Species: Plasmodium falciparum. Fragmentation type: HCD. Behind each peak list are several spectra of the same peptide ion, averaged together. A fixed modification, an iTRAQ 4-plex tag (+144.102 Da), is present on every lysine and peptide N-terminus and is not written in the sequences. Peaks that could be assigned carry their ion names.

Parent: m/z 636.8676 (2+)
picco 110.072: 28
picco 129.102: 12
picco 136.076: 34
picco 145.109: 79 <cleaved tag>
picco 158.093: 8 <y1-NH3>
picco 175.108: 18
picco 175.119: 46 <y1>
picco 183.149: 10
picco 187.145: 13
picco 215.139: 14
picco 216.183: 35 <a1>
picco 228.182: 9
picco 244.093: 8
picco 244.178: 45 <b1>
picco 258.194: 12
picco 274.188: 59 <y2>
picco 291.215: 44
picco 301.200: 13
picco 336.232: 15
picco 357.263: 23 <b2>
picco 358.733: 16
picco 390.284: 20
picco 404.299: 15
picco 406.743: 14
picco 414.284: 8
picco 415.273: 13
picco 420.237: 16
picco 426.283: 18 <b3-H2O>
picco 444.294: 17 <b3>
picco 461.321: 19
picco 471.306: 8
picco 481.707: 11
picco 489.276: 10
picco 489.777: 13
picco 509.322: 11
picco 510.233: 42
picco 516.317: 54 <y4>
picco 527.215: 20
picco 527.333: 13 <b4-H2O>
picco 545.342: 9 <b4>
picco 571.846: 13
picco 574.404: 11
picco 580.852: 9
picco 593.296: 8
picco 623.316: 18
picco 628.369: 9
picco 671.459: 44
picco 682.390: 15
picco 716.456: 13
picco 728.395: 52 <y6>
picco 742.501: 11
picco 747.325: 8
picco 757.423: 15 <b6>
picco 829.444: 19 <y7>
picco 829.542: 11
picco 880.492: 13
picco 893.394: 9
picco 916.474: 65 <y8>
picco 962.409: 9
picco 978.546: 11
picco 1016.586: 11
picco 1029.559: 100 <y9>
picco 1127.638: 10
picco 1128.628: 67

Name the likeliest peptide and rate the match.
VLSTPDLEVR (almost certain)

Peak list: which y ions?
y1, y2, y4, y6, y7, y8 and y9.

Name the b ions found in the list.
b1, b2, b3, b4 and b6.

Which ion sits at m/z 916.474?
m/z 916.474 corresponds to y8, i.e. the last 8 residues (STPDLEVR), charge 1+.